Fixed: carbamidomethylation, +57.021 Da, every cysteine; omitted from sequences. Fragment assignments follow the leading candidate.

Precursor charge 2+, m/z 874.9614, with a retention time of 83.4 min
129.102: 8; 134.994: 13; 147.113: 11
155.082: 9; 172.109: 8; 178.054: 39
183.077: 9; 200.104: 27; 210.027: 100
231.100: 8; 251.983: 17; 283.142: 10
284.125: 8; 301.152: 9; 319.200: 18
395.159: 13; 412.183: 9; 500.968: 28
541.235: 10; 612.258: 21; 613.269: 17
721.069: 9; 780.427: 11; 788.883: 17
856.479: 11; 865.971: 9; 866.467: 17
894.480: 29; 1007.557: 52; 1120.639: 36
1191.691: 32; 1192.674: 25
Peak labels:
m/z 147.113: y1 +K
m/z 319.200: y3 +AT
m/z 780.427: y7
m/z 894.480: y8 +N
m/z 1007.557: y9 +L
m/z 1120.639: y10 +I
m/z 1191.691: y11 +A
m/z 200.104: b2 +QA
m/z 301.152: b3 +T
m/z 129.102: y1-H2O
m/z 183.077: b2-NH3
m/z 283.142: b3-H2O
m/z 284.125: b3-NH3
m/z 412.183: b4-H2O
m/z 541.235: b5-NH3
m/z 612.258: b6-NH3
m/z 172.109: a2
m/z 865.971: prec-H2O++
m/z 866.467: prec-NH3++
m/z 231.100: TE internal
Best hit: QATEQAILNANYIATK
Estimated confidence: 99%
Other candidates: n/a
Mods: none
Elemental formula: C76H125N21O26
Share of listed intensity explained: 53%
Bonds covered: 9 of 15
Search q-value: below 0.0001
Neutral mass: 1747.908 Da
Residues whose order the peaks leave open: Q1-A2, E4-Q5, A10-I13, A14-T15

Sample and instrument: The protease used was trypsin. Acquired on Q Exactive.